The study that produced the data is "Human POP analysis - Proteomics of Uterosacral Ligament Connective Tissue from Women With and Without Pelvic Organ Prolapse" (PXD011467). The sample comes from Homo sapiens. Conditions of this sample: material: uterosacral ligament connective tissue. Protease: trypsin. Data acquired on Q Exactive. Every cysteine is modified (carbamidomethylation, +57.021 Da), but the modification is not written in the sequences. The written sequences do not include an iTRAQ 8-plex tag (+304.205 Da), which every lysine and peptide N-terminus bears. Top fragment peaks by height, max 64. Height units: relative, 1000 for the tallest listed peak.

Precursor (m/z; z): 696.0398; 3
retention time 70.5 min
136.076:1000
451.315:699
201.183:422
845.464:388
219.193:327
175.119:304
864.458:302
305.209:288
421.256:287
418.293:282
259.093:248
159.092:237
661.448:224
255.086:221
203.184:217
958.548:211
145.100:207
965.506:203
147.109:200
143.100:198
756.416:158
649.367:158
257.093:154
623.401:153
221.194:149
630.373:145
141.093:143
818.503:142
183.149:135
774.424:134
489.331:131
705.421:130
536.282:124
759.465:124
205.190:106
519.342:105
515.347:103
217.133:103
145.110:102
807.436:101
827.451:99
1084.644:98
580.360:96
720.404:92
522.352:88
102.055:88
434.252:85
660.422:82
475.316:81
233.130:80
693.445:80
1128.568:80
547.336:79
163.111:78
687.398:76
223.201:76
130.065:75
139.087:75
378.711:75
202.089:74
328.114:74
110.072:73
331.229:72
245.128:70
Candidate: PLDGSALYTGSALDFVR
ID confidence: confident
Modified residues: only the fixed ones
Calculated mass: 2085.1049 Da
Explained intensity: 36%
Bonds covered: 14 of 16
Source protein: Collagen alpha-3(VI) chain (COL6A3, P12111)
Measured neutral mass: 2085.098 Da
Matched peaks:
ion	m/z
y1	175.119
y3	421.256
y4	536.282
y5	649.367
y6	720.404
y7	807.436
y8	864.458
y9	965.506
y10	1128.568
b2	515.347
b3	630.373
b4	687.398
b5	774.424
b6	845.464
b7	958.548
b5-H2O	756.416
b6-H2O	827.451
imm Y	136.076